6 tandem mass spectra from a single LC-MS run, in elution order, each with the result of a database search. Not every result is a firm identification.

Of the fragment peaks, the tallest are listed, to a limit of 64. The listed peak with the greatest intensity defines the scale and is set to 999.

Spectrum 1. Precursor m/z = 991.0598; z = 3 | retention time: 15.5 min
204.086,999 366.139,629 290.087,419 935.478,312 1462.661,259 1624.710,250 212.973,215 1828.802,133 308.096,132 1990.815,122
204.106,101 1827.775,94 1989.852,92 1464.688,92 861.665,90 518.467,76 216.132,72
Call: not identified
Precursor neutral mass: 2970.158 Da

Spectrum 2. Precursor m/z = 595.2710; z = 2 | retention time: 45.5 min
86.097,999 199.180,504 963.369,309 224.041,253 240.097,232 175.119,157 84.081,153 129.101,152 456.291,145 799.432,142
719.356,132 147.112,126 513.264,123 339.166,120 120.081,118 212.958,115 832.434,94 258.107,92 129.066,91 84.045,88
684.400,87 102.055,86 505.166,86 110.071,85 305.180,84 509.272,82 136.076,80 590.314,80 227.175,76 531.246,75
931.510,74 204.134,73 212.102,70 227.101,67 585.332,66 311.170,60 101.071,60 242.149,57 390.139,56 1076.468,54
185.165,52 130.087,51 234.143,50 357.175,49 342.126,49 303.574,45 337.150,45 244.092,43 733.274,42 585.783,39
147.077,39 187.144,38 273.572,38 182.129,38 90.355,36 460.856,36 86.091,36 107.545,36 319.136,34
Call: not identified
Precursor neutral mass: 1188.527 Da

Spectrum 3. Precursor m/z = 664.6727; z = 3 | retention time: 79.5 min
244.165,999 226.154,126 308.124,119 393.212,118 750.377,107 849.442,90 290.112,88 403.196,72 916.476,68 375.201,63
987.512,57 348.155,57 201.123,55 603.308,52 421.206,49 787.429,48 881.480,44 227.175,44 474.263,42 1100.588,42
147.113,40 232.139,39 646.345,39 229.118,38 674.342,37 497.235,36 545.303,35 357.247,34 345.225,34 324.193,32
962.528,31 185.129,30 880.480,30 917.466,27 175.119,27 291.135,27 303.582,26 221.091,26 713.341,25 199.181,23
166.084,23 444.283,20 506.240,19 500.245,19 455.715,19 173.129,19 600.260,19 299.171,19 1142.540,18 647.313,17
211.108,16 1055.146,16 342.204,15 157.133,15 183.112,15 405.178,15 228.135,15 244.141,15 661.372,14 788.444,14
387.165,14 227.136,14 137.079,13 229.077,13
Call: TPSEGAGLQSTLVFEEIGR selected as M+1 [0.90]
Modifications: none
Elemental formula: C86H139N23O31
Calculated monoisotopic mass: 1990.0007 Da
Precursor neutral mass: 1990.996 Da (M+1 peak)
Matched peaks:
175.119 → y1
232.139 → y2
345.225 → y3
474.263 → y4
600.260 → b7
603.308 → y5
713.341 → b8
750.377 → y6
849.442 → y7
962.528 → y8
Probably co-isolated: EVLAELEALEGR [z=2] - b2 229.118, b3 342.204, y5 545.303, y6 674.342, y7 787.429, y8 916.476, y9 987.512, y10 1100.588

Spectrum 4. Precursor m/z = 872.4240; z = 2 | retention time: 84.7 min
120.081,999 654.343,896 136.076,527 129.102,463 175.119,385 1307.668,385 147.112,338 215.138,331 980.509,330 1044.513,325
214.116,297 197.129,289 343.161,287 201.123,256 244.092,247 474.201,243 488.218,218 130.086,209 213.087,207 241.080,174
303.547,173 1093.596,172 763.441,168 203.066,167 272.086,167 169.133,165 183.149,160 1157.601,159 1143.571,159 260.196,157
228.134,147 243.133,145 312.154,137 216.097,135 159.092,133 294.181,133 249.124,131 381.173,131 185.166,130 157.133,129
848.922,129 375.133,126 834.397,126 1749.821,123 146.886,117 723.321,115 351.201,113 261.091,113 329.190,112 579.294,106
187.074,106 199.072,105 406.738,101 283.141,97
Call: no peptide assigned
Precursor neutral mass: 1742.833 Da

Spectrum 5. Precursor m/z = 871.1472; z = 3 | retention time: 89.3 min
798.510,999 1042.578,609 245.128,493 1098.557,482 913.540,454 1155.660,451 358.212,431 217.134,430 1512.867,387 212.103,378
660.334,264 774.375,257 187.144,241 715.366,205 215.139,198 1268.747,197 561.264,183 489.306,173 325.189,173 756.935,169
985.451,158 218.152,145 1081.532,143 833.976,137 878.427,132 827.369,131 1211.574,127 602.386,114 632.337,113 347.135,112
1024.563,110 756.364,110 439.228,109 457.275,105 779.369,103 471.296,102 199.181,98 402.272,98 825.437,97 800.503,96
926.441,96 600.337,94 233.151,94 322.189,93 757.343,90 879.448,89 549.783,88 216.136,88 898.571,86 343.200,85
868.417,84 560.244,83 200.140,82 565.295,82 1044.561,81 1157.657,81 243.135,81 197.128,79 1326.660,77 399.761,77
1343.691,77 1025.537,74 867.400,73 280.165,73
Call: not identified
Precursor neutral mass: 2610.420 Da

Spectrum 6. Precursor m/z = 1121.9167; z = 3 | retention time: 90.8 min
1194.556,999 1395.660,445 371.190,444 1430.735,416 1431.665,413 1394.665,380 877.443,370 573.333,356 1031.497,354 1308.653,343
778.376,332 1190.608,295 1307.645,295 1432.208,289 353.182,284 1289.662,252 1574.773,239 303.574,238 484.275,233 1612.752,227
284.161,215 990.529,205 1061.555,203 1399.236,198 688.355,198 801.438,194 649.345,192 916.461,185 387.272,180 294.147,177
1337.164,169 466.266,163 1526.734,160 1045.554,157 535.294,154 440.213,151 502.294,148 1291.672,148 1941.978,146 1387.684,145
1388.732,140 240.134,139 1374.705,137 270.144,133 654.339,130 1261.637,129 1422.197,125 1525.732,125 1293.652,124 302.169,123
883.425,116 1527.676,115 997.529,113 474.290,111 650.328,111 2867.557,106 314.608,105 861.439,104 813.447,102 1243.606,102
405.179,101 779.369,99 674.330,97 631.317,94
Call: none found
Precursor neutral mass: 3362.728 Da

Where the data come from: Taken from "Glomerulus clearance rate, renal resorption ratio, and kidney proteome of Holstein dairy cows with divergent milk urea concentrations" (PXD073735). The sample was taken from Bos taurus. The sample: strain: German Holstein; material: kidney cortex and medulla; medium: total mixed ration, 15% crude protein. The protease used was trypsin. Note that the instrument was Q Exactive HF.